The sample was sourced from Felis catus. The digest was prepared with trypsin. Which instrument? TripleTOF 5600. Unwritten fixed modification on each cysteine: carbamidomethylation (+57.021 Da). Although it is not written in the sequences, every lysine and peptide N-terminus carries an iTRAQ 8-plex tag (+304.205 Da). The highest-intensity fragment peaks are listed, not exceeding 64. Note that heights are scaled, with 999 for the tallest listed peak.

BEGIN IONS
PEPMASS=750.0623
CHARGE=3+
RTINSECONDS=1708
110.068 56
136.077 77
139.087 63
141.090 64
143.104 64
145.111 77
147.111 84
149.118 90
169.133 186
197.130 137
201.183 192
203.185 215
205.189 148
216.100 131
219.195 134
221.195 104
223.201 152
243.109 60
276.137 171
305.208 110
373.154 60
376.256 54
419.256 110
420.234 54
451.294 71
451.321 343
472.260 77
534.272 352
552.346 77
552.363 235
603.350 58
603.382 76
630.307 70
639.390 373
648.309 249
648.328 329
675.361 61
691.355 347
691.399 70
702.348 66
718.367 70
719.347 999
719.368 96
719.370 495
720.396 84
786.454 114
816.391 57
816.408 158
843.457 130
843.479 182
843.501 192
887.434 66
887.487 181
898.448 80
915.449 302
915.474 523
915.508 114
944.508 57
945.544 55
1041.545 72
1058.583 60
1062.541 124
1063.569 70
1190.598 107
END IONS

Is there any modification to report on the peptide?
Negative.

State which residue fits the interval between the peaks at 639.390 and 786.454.
They sit 147.064 apart, and that matches phenylalanine (F) (residue mass 147.068).

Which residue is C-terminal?
It is lysine (K).

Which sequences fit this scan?
1. NDNAPVFQNTGFSTK (99%)

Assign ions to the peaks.
451.321 [y1 +K]; 552.363 [y2 +T]; 639.390 [y3 +S]; 786.454 [y4 +F]; 843.479 [y5 +G]; 944.508 [y6 +T]; 1058.583 [y7 +N]; 419.256 [b1 +N]; 534.272 [b2 +D]; 648.328 [b3 +N]; 719.368 [b4 +A]; 816.408 [b5 +P]; 915.474 [b6 +V]; 1062.541 [b7 +F]; 1190.598 [b8 +Q]; 1041.545 [y7-NH3]; 630.307 [b3-H2O]; 702.348 [b4-NH3]; 898.448 [b6-NH3]; 305.208 [cleaved tag]

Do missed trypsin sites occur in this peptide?
No.

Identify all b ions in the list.
b1, b2, b3, b4, b5, b6, b7 and b8.